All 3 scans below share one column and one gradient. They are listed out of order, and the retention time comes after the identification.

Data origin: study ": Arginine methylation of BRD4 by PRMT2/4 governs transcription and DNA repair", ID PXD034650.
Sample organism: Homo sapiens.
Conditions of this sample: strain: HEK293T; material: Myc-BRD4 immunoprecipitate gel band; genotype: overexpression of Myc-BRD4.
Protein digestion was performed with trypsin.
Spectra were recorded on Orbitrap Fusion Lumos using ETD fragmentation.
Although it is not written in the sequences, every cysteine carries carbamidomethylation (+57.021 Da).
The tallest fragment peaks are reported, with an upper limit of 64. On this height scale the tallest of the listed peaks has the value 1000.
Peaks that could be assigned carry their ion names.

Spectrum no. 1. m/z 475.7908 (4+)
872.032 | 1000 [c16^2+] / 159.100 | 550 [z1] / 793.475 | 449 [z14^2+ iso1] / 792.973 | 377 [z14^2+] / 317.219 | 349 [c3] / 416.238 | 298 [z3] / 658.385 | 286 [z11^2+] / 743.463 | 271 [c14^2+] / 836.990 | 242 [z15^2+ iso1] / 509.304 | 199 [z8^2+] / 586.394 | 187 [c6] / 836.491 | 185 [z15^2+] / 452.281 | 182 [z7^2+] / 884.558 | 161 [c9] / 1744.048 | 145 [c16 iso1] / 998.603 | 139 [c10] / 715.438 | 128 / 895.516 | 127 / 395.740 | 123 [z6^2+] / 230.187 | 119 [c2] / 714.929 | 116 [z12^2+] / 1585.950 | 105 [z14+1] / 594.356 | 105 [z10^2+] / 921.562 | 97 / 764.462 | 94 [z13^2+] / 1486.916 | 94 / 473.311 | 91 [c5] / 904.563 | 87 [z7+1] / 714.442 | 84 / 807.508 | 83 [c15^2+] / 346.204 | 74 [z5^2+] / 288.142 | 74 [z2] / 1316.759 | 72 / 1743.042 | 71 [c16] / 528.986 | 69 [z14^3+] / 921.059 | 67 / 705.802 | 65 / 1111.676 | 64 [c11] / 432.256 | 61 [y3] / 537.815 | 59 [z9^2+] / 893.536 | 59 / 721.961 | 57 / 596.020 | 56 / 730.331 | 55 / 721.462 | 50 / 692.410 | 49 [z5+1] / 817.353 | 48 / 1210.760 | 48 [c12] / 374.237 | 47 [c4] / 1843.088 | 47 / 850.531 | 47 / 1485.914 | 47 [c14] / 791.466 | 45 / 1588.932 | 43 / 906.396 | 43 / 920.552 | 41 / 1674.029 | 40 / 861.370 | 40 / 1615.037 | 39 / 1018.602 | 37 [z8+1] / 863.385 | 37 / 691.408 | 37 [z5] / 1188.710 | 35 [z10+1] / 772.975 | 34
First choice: VISGVLQLGNIVFKKER (99%)
RT (min): 100.1

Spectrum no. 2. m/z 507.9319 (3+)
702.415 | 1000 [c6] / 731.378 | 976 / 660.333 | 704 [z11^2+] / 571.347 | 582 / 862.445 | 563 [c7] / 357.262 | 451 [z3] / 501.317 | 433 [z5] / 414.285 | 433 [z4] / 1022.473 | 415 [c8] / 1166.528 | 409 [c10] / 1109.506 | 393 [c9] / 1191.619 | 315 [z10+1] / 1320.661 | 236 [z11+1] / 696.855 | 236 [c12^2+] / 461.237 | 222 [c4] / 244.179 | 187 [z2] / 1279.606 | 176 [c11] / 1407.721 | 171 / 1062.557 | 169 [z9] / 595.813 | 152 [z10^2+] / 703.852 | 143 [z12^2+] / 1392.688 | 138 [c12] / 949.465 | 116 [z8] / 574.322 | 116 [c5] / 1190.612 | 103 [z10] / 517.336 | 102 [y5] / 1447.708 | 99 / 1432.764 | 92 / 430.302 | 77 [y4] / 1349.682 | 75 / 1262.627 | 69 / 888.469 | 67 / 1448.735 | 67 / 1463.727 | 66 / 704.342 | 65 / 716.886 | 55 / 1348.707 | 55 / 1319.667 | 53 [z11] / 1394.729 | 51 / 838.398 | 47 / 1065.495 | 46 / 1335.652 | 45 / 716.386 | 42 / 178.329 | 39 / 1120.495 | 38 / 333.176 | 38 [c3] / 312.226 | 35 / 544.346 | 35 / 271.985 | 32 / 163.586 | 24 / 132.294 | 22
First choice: VSEQLKCCSGILK (99%)
RT (min): 24.6

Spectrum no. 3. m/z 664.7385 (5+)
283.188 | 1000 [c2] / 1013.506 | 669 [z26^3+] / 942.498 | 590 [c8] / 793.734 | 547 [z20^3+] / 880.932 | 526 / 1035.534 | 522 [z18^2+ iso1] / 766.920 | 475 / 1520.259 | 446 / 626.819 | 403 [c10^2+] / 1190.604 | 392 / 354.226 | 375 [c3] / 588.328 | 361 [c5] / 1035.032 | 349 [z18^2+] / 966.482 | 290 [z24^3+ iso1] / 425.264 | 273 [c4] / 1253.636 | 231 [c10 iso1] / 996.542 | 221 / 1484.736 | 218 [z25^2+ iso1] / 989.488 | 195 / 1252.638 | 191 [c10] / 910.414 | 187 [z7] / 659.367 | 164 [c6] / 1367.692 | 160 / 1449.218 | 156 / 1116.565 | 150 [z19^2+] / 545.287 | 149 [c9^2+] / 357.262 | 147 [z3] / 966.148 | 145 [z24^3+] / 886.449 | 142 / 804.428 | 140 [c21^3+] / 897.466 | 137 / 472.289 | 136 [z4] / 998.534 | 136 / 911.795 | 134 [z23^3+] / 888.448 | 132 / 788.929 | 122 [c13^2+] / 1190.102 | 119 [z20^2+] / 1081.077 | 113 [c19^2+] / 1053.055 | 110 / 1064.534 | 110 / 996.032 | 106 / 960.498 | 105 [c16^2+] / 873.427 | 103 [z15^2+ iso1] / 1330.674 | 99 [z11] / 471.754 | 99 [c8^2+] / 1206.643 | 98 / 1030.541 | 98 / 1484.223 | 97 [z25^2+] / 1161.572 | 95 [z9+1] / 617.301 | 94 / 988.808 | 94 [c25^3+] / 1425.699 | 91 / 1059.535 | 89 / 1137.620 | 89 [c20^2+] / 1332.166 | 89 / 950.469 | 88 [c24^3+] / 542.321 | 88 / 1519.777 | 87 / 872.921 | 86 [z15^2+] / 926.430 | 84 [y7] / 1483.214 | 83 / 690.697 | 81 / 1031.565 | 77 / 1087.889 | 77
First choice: KHAAYAWPFYKPVDVEALGLHDYCDIIK (99%)
RT (min): 123.5